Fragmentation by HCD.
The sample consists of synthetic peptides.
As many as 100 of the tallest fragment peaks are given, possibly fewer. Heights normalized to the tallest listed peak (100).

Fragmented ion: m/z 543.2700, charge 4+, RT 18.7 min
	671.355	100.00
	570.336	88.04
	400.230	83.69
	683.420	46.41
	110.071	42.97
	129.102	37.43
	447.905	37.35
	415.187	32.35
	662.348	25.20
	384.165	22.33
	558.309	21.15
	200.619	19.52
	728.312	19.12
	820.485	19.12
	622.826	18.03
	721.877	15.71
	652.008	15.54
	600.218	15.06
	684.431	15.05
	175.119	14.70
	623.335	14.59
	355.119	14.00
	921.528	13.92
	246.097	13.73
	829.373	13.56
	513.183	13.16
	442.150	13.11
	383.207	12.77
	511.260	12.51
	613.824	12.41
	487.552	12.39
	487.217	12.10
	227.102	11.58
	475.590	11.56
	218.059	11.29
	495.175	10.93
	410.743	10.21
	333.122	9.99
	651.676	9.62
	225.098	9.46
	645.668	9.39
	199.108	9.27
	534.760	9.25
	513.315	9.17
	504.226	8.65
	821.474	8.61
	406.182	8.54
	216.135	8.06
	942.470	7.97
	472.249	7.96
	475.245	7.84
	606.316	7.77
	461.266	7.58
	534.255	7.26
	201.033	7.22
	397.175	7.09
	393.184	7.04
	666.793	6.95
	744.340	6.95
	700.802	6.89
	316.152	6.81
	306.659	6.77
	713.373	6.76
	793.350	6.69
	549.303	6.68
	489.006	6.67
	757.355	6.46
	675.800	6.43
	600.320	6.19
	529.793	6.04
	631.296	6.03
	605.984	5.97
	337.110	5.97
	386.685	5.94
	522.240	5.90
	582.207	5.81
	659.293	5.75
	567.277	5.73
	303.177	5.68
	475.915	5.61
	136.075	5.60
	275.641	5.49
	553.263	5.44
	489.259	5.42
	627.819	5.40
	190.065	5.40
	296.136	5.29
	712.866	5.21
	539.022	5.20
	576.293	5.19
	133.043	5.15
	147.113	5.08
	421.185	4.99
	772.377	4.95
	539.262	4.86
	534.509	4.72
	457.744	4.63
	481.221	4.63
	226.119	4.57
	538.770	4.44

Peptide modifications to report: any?
Yes. Modification list: carbamidomethylation on C2.

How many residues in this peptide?
The peptide has 21 residues.

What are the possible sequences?
GC(cam)HSASKTPEGHTHLGLPGAR
Match confidence: very high, 99%
Alternative assignments: none

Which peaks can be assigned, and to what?
y13++ 671.355; y6 570.336; y4 400.230; y7 683.420; immonium H 110.071; y13+++ 447.905; b8++ 415.187; y13-H2O++ 662.348; y11++ 558.309; y4++ 200.619; b7 728.312; y8 820.485; y12++ 622.826; y14++ 721.877; y19+++ isotope 652.008; b6 600.218; y1 175.119; b3 355.119; y9 921.528; b8 829.373; b5 513.183; b4 442.150; y4-NH3 383.207; y12-H2O++ 613.824; int. PE 227.102; b2 218.059; b5-H2O 495.175; y8++ 410.743; y19+++ 651.676; int. HS 225.098; int. TP 199.108; y5 513.315; b8-H2O++ 406.182; int. SK 216.135; y18+++ isotope 606.316; y9++ 461.266; b15+++ 534.255; b13-H2O++ 666.793; y14-NH3++ 713.373; y11-H2O++ 549.303; y19++++ 489.006; b13++ 675.800; y10++ 529.793; y18+++ 605.984; b3-H2O 337.110; b6-H2O 582.207; int. PEGHTH 659.293; y3 303.177; b16+++ 553.263; int. HTHL 489.259; a2 190.065; int. HSA 296.136; y14-H2O++ 712.866; parent-NH3++++ 539.022; immonium C(cam) 133.043; int. PEGH 421.185; int. PGA 226.119; parent-H2O++++ 538.770